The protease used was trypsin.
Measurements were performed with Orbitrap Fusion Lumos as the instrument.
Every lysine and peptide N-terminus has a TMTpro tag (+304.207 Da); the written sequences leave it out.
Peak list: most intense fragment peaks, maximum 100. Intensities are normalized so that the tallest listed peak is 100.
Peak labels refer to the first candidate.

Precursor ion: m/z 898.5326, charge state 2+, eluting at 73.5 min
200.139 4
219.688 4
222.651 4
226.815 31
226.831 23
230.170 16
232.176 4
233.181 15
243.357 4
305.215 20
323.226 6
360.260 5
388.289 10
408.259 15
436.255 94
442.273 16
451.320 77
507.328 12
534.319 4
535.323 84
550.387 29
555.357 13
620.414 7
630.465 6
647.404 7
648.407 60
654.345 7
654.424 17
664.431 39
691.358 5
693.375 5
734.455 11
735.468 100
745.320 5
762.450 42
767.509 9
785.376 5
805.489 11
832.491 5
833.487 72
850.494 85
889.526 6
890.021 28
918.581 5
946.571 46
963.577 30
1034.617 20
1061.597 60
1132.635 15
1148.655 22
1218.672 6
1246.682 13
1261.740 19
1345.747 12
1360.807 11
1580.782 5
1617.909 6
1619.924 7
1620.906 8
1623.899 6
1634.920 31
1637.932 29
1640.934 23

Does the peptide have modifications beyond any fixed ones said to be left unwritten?
Yes, the following: deamidation on N7.

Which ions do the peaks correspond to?
735.468 (y4) | 436.255 (b1) | 850.494 (y5) | 535.323 (b2) | 451.320 (y1) | 833.487 (b5) | 648.407 (b3) | 1061.597 (b7) | 946.571 (b6) | 762.450 (b4) | 664.431 (y3) | 963.577 (y6) | 550.387 (y2) | 890.021 (precursor-NH3^2) | 1148.655 (y8) | 1034.617 (y7) | 305.215 (whole tag) | 1261.740 (y9) | 1132.635 (b8) | 408.259 (a1) | 1246.682 (b9) | 507.328 (a2) | 1345.747 (b10) | 1360.807 (y10) | 734.455 (a4) | 805.489 (a5) | 620.414 (a3) | 647.404 (y3-NH3) | 889.526 (precursor-H2O^2) | 918.581 (a6)

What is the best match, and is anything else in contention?
MVINALN(deam)ANVK
Confidence: 0.99
Also possible: n/a

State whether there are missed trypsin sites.
It has none.